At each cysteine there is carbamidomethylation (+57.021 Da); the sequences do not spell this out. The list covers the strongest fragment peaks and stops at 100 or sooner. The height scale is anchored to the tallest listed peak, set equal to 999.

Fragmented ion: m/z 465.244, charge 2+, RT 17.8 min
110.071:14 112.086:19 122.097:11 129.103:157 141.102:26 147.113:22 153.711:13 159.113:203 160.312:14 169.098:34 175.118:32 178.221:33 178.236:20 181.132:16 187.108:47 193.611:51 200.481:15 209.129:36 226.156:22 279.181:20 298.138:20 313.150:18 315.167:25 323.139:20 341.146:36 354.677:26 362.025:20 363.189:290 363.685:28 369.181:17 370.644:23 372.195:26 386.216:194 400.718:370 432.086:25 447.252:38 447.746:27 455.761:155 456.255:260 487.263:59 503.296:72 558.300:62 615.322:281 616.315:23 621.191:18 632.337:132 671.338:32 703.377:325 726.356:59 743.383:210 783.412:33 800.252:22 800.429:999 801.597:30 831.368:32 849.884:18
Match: SVQGATPGGR
Probability correct: 0.99
PTMs: none; Calculated monoisotopic mass: 928.4726 Da; Protein match: Envelope polyprotein (env, Q80SV3); Protein positions: 174-183; Organism: Mus musculus; Measured neutral mass: 928.473 Da
Ions assigned:
112.086  immonium R-NH3
159.113  a2
169.098  b2-H2O
175.118  y1
187.108  b2
298.138  b3-NH3
313.150  internal TPGG
315.167  b3
363.189  y8-H2O++
363.685  y8-NH3++
386.216  y4
487.263  y5
558.300  y6
615.322  y7
726.356  y8-NH3
743.383  y8

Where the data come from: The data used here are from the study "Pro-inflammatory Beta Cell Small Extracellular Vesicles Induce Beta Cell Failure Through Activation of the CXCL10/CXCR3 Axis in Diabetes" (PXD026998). The sample was prepared from Mus musculus. Sample details: strain: MIN6; material: small extracellular vesicles from beta cells. Enzymatic digestion was performed using trypsin. Setup: Orbitrap Fusion Lumos, HCD.